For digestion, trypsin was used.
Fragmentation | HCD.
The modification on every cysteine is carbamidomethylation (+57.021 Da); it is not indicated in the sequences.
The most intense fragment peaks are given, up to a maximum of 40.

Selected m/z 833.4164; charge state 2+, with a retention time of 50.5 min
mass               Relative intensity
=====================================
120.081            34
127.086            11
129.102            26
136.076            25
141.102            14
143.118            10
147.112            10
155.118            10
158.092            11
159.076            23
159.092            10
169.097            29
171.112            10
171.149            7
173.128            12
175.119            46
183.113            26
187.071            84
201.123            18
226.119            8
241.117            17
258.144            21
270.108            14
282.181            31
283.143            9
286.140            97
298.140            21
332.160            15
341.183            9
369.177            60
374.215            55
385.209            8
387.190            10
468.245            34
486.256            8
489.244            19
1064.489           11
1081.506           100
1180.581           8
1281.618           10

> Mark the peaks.
* 175.119 = y1+ +R
* 374.215 = y3+ +AQ
* 489.244 = y4+ +D
* 1081.506 = y9+
* 1180.581 = y10+ +V
* 1281.618 = y11+ +T
* 187.071 = b2+ +DA
* 286.140 = b3+ +V
* 385.209 = b4+ +V
* 486.256 = b5+ +T
* 158.092 = y1-NH3+
* 1064.489 = y9-NH3+
* 468.245 = b5-H2O+
* 159.076 = a2+
* 258.144 = a3+
* 141.102 = internal-PA-CO
* 143.118 = internal-AV-CO
* 169.097 = internal-PA
* 171.112 = internal-AV
* 173.128 = internal-VT-CO
* 183.113 = internal-VT-H2O
* 201.123 = internal-VT
* 332.160 = internal-PAY
* 120.081 = Imm-F
* 136.076 = Imm-Y

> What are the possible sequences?
DAVVTVPAYFNDAQR
P(correct): 0.99

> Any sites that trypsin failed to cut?
None were missed.

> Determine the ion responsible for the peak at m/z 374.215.
The peak at m/z 374.215 comes from y3+, that is, the last 3 residues (AQR), charge 1+.

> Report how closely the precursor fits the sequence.
Calculated m/z: 833.4152; error: +1.4 ppm.